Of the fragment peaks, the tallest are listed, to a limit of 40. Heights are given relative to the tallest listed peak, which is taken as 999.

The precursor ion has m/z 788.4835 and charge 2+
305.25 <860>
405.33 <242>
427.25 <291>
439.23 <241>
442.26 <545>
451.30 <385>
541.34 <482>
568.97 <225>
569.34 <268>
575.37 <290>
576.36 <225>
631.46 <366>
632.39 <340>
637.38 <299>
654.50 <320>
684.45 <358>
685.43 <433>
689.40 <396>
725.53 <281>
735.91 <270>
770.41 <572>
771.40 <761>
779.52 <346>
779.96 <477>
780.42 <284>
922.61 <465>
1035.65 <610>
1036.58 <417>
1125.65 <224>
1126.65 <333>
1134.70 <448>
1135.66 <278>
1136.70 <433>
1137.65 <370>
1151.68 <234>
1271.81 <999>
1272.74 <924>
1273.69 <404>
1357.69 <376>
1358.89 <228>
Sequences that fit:
* [iTRAQ8plex]-HVLATLGEK[iTRAQ8plex] - very strong, 99%
Molecular formula: C57[13C]14H122N18[15N]2O19
Calculated monoisotopic mass: 1574.9606 Da
Mass error: -5.1 ppm
Bonds covered: 6 of 8
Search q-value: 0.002
Observed mass: 1574.952 Da
Residues the ladder does not order: T5-L6, G7-E8
Interpreted peaks: 451.30: y1, 637.38: y3, 922.61: y6, 1035.65: y7, 1134.70: y8, 442.26: b1, 541.34: b2, 654.50: b3, 725.53: b4, 1125.65: b8, 779.96: prec-H2O++, 1036.58: y7 iso1, 1135.66: y8 iso1

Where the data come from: Sample from Rattus norvegicus. Experimental condition: strain: Sprague Dawley; material: primary neonatal cardiomyocytes; treatment: anti-Flag immunoprecipitation; medium: DMEM/F12 with 10% fetal bovine serum; mixed conditions: 3 Flag-MEF2A transfected and 3 non-transfected control IPs. Protein digestion was performed with trypsin. The instrument in this experiment was Orbitrap Fusion; ions were fragmented by CID. Fragment tolerance: 0.5 m/z.